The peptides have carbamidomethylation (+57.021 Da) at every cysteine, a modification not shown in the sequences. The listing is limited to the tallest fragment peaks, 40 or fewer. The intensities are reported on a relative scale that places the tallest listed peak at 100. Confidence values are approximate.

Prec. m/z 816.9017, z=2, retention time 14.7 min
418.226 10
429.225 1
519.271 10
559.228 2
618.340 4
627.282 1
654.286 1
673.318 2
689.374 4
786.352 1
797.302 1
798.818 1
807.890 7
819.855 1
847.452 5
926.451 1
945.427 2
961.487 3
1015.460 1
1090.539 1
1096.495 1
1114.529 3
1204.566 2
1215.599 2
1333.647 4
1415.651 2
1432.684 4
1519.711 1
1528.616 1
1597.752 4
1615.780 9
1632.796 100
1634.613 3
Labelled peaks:
* 418.23 = y4
* 429.23 = b4
* 519.27 = y5
* 618.34 = y6
* 689.37 = y7
* 786.35 = b7
* 807.89 = prec-H2O²⁺
* 847.45 = y9
* 961.49 = y10
* 1015.46 = b10
* 1090.54 = y11
* 1114.53 = b11
* 1204.57 = y12
* 1215.60 = b12
* 1415.65 = y14-NH3
* 1432.68 = y14
* 1519.71 = y15
* 1632.80 = prec
Assignment: ISVENENGTAVTPSSK
Est. probability: 0.99
Modifications: none | Monoisotopic mass: 1631.8002 Da | Precursor error: -7.0 ppm | Explained intensity: 83% | Source protein: Tricalbin (PDIGIT_LOCUS7504, A0A9W4XJP3) | Residues: 1312-1327 | Protein's organism: Periconia digitata | Measured neutral mass: 1631.789 Da | Stretches of unproven order: V3-E4, G8-T9, P13-K16

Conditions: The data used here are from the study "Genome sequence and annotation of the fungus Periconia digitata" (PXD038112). Species of origin: Periconia digitata. Conditions of this sample: strain: Y3 (CNCM I-4278); material: mycelium. Peptides were produced with trypsin as the protease. Mass spectrometer used: timsTOF Pro.